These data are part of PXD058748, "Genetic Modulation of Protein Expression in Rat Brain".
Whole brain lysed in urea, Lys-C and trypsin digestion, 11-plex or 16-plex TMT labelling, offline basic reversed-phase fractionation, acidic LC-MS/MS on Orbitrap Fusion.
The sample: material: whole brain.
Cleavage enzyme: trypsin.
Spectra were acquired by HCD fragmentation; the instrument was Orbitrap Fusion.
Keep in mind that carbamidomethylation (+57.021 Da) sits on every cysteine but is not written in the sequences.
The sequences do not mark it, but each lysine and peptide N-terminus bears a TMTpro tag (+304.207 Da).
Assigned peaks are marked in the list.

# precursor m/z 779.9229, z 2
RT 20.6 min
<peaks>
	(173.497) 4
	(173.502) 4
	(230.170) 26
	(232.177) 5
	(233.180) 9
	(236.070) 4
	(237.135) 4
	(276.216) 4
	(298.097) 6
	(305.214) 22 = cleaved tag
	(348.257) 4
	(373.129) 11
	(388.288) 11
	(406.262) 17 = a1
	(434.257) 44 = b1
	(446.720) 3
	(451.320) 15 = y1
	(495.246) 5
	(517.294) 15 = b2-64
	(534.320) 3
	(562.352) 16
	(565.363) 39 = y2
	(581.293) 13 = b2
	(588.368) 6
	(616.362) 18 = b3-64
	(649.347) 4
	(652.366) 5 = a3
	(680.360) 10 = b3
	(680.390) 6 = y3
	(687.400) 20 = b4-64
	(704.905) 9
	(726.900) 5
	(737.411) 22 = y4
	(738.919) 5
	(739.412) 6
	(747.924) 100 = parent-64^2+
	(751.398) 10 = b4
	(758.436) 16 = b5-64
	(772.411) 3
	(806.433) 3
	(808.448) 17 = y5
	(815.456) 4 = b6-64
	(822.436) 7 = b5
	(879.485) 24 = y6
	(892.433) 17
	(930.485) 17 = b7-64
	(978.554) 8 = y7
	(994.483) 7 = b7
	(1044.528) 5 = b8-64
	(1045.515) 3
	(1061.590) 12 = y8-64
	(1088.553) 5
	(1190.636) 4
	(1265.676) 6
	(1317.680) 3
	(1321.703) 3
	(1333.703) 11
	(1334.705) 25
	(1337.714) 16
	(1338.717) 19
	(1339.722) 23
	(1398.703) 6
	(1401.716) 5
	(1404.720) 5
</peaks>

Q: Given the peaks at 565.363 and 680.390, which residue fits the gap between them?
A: Here the gap is 115.027, a match for aspartate (D) with its residue mass of 115.027.

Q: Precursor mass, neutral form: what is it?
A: M = (m/z − 1.00728) × 2 = 1557.831 Da.

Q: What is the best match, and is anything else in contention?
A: EM(ox)VAAGDNK
Confidence in the match: 0.99

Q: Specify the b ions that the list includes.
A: b1, b2, b3, b4, b5 and b7.

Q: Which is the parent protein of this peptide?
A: Glutaminase kidney isoform, mitochondrial (Gls, P13264), residues 127 to 135.